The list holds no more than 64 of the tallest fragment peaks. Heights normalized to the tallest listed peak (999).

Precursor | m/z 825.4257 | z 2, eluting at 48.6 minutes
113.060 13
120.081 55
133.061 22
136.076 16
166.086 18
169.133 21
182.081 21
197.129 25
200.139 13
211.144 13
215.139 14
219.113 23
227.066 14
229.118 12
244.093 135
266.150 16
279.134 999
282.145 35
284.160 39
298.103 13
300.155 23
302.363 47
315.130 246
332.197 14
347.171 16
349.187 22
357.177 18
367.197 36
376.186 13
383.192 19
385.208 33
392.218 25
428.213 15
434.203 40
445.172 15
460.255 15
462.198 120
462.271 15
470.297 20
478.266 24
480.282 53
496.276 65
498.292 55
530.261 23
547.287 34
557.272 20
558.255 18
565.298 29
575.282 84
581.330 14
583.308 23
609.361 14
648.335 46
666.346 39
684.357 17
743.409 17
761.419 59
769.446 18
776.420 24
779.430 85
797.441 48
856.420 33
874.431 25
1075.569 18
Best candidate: DQAFLPTTPVSTLPY (0.99)
PTMs: none; Matched intensity: 76%; Bond coverage: 8 of 14; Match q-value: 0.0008; Termini: one end was not made by the enzyme; Order taken from the database: D1-Q2, P6-T8, P9-T12
Explained peaks: 182.08 = y1; 279.13 = y2; 392.22 = y3; 776.42 = y7; 1075.57 = y10; 244.09 = b2; 315.13 = b3; 462.20 = b4; 575.28 = b5; 874.43 = b8; 227.07 = b2-NH3; 298.10 = b3-NH3; 445.17 = b4-NH3; 557.27 = b5-H2O; 558.26 = b5-NH3; 856.42 = b8-H2O; 434.20 = a4; 547.29 = a5; 169.13 = int. PV-CO; 197.13 = int. PV; 211.14 = int. LP; 215.14 = int. TL; 219.11 = int. AF; 266.15 = int. PVS-H2O; 282.15 = int. PTT-H2O; 284.16 = int. PVS; 300.16 = int. PTT; 332.20 = int. AFL; 347.17 = int. QAF; 385.21 = int. TPVS; 460.26 = int. QAFL; 496.28 = int. PTTPV; 498.29 = int. PVSTL; 583.31 = int. PTTPVS; 120.08 = immonium F; 136.08 = immonium Y

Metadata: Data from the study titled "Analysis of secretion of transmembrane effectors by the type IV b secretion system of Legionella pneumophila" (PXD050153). Sample origin: Legionella pneumophila. Protease for the digest: trypsin. The peptide ions were fragmented by HCD; the mass spectrometer was Q Exactive.